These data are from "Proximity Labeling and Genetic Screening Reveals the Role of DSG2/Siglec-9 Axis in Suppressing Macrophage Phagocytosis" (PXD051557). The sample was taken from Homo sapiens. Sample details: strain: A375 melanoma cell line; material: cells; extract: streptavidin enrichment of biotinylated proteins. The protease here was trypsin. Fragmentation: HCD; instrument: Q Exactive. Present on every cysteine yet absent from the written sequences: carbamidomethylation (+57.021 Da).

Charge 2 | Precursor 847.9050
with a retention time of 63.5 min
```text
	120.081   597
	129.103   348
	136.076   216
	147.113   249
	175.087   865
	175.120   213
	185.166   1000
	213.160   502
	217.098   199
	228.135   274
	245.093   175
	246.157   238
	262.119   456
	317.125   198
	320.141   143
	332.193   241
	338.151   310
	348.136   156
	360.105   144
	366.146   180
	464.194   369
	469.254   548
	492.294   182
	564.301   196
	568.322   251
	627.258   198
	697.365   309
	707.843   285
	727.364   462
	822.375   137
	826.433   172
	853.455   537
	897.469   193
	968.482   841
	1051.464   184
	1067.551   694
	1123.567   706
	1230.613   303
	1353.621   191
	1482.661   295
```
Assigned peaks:
147.113: y(1)+ +K
564.301: y(6)+
727.364: y(7)+ +Y
826.433: y(8)+ +V
897.469: y(9)+ +A
1123.567: y(11)+ +PE
1353.621: y(13)+ +DD
1482.661: y(14)+ +E
213.160: b(2)+ +VI
129.103: y(1)-H2O+
185.166: a(2)+
360.105: internal EDD
136.076: immonium Y
Hits: {"VIEDDPEAVYTTTGGK": "probable"}
Bonds covered: 8 of 15
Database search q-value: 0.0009
Protein's organism: Homo sapiens
Observed mass: 1693.795 Da
Residues whose order the peaks leave open: V1-I2, P6-E7, T11-G15